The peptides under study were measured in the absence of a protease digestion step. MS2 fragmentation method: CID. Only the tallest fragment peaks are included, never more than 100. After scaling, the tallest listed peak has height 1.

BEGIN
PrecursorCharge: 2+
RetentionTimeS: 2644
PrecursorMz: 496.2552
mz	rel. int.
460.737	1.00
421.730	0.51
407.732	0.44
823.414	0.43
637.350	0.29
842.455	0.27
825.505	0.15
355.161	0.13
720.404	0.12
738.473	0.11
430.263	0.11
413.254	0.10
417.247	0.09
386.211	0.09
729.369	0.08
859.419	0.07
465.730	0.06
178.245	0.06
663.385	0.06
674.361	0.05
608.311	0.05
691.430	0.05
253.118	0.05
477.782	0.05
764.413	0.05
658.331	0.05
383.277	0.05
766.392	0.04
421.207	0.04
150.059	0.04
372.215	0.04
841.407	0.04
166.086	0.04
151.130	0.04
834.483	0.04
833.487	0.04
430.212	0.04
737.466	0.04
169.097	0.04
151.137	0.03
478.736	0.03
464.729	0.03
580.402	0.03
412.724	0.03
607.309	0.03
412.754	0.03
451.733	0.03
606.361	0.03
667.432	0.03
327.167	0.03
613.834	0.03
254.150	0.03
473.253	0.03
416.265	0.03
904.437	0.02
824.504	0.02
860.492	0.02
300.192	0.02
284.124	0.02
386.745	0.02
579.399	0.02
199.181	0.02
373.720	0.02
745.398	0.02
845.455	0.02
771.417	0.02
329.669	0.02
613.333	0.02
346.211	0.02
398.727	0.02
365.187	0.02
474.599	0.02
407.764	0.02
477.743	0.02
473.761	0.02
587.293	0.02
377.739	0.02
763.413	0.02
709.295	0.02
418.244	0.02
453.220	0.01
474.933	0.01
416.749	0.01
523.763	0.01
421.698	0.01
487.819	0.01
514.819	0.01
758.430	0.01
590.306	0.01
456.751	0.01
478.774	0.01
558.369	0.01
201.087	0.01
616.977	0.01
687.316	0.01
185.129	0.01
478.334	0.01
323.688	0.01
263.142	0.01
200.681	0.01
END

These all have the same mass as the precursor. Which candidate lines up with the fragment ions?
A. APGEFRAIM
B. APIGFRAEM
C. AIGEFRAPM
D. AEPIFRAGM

A fits best.

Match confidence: 99%
Fragment matches:
* 150.059 = y1
* 169.097 = b2
* 185.129 = int. AI
* 263.142 = y2
* 284.124 = int. PGE
* 327.167 = a4
* 329.669 = b6^2+
* 355.161 = b4
* 365.187 = b7^2+
* 412.724 = b8-H2O^2+
* 421.730 = b8^2+
* 451.733 = y8-H2O^2+
* 460.737 = y8^2+
* 473.253 = y4-NH3
* 587.293 = int. PGEFR
* 637.350 = y5
* 658.331 = b6
* 729.369 = b7
* 766.392 = y6
* 823.414 = y7
* 842.455 = b8
Likely co-fragmented peptide: LIRPVSASF, charge 2, m/z 495.29; its peaks: y1 166.086, y2 253.118, b3 383.277, b5 579.399, y6 607.309, b7 737.466, y7 763.413, b8 824.504